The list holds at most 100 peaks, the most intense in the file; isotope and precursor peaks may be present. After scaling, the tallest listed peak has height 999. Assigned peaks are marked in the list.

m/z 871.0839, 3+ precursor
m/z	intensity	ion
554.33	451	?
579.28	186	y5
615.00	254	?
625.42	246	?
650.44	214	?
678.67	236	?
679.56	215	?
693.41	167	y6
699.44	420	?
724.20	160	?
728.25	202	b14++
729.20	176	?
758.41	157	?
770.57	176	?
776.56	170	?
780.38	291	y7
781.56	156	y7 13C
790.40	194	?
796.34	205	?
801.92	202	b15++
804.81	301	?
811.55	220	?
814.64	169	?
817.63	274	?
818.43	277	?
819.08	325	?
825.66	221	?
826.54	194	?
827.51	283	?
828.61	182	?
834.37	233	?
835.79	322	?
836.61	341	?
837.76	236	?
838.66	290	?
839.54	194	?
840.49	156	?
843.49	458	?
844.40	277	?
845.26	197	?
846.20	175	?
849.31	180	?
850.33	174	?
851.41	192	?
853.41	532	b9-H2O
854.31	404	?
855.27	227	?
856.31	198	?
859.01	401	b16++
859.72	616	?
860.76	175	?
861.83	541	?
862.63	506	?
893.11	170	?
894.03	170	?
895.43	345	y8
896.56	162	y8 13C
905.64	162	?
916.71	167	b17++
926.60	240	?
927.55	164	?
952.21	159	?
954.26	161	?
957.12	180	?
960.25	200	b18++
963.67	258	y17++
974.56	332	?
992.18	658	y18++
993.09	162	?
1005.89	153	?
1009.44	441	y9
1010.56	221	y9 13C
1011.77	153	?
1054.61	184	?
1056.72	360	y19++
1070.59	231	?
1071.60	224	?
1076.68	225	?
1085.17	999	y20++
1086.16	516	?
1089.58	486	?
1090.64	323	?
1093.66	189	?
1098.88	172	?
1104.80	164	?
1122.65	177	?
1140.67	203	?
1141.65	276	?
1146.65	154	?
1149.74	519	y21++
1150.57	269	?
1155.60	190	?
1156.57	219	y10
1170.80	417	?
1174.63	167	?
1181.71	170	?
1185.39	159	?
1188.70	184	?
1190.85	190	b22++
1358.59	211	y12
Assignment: ISIEGEGGKPWVSDFNDSNYIAGR, secure
Modifications: none
Formula: C115H171N31O39
Matched intensity: 27%
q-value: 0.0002
Protein's organism: Magallana gigas
Residues the ladder does not order: I1-I3, G8-V12, S13-D14, Y20-A22, G23-R24

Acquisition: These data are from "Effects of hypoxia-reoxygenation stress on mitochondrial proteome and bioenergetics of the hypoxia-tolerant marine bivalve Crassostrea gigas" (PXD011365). Sample origin: Magallana gigas. Sample details: material: gill mitochondria; extract: phosphoprotein-enriched mitochondrial proteins. Proteolysis was carried out with trypsin. The fragment scans are low resolution (about ±0.5 m/z).